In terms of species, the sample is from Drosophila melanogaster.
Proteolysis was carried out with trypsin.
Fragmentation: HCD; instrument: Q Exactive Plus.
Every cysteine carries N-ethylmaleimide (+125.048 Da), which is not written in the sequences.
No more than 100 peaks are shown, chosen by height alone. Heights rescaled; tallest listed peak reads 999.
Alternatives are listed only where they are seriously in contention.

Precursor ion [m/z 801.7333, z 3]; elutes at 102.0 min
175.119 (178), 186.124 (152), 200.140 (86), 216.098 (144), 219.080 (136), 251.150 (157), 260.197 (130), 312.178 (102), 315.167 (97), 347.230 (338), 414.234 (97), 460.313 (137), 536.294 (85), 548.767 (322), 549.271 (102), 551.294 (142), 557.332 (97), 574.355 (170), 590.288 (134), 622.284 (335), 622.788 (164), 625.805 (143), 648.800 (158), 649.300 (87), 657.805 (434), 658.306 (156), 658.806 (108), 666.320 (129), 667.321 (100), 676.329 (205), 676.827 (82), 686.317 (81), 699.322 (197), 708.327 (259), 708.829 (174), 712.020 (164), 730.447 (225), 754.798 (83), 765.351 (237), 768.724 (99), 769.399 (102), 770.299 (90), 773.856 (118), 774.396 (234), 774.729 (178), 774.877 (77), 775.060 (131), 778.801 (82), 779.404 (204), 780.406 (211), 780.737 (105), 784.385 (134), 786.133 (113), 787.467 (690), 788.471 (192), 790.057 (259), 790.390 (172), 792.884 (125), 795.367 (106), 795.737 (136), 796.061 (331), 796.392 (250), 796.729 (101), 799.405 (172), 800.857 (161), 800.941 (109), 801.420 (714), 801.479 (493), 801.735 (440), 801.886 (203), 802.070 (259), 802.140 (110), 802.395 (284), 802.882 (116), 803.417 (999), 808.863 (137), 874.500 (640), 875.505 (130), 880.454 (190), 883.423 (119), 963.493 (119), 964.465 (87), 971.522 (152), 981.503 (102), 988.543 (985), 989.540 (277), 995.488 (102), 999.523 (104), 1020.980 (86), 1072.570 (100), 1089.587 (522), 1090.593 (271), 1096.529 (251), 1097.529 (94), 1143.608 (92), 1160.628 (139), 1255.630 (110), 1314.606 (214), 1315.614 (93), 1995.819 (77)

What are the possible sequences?
GKEVHDLTTDM(ox)ATNSGGVNLSLK (confidence 99%)

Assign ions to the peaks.
b2	186.124
int. TN	216.098
int. M(ox)A	219.080
y2	260.197
b3	315.167
y3	347.230
b4	414.234
y4	460.313
y11-H2O++	536.294
b10++	548.767
b10++ iso1	549.271
b5	551.294
y5-NH3	557.332
y5	574.355
b11++	622.284
b11++ iso1	622.788
b12-H2O++	648.800
b12-H2O++ iso1	649.300
b12++	657.805
b12++ iso1	658.306
b12++ iso2	658.806
b6	666.320
b6 iso1	667.321
b13-H2O++	699.322
b13++	708.327
b13++ iso1	708.829
y7	730.447
b14++	765.351
b7	779.404
y8	787.467
y8 iso1	788.471
p-H2O+++	795.737
p-NH3+++	796.061
p-NH3+++ iso1	796.392
p-NH3+++ iso2	796.729
p+++	801.735
p+++ iso1	802.070
b15++	808.863
y9	874.500
y9 iso1	875.505
b8	880.454
b9-H2O	963.493
b9-NH3	964.465
y10-NH3	971.522
b9	981.503
y10	988.543
y10 iso1	989.540
y19++	995.488
y11-NH3	1072.570
y11	1089.587
y11 iso1	1090.593
b10	1096.529
b10 iso1	1097.529
y12-NH3	1143.608
y12	1160.628
b12	1314.606
b12 iso1	1315.614

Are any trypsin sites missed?
Cleavage did not occur after K2; the total is 1.

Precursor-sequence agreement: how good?
Calculated m/z 801.7322 implies an error of +1.4 ppm.